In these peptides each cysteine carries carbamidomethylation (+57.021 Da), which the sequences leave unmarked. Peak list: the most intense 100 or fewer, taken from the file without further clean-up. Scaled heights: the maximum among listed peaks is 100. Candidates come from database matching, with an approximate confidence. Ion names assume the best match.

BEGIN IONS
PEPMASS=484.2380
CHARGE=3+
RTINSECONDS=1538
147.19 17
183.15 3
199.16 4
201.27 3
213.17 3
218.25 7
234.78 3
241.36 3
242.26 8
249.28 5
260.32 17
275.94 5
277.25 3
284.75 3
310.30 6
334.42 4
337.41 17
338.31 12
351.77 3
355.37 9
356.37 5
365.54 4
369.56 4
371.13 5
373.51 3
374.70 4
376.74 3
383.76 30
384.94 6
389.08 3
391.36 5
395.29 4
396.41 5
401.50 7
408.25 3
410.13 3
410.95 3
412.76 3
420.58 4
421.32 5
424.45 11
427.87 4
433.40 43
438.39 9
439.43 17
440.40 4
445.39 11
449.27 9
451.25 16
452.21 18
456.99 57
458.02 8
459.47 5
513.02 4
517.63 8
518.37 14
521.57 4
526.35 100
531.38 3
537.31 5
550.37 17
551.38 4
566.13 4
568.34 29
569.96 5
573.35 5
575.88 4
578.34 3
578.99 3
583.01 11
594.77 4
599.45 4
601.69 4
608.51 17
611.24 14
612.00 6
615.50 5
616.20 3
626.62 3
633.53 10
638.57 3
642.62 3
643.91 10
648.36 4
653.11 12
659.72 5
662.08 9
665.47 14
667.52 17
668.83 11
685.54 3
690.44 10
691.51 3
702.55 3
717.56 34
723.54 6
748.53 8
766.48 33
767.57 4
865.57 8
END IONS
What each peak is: {"147.19": "y1 +K", "218.25": "y2 +A", "355.37": "y3 +H", "518.37": "y4 +Y", "665.47": "y5 +M[+15.9949]", "766.48": "y6 +T", "383.76": "y6(2+)", "865.57": "y7 +V", "433.40": "y7(2+)", "526.35": "y9(2+) +SV", "583.01": "y10(2+) +L", "633.53": "y11(2+) +T", "662.08": "y12(2+) +G", "685.54": "b7", "424.45": "y7-18(2+)", "608.51": "b11-18(2+)", "643.91": "b12-18(2+)", "653.11": "b12(2+) or y12-18(2+)", "767.57": "y6+i"}
Putative peptide: QGTLSVVTM[+15.9949]YHAK
Chance of being right: 0.99
Not ruled out: none
Mods: oxidation on M9
Molecular formula: C63H103N17O20S
Mass error: -25.1 ppm
Share of listed intensity explained: 38%
Bond coverage: 11 of 12
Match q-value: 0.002
From protein: Complement C3 (C3, P01024)
Location: 1339-1351
Observed mass: 1449.692 Da
Cleavage: one end was not made by the enzyme
Order not shown by the fragments: S5-V6

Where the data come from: The sample under study is from Homo sapiens. Experimental condition: material: cerebrospinal fluid; clinical group: pneumococcal meningitis; time: hospital admission, before antibiotics. Protease used: trypsin. Acquisition details: instrument LTQ Orbitrap, fragmentation CID. MS2 resolution: low (0.5 m/z tolerance).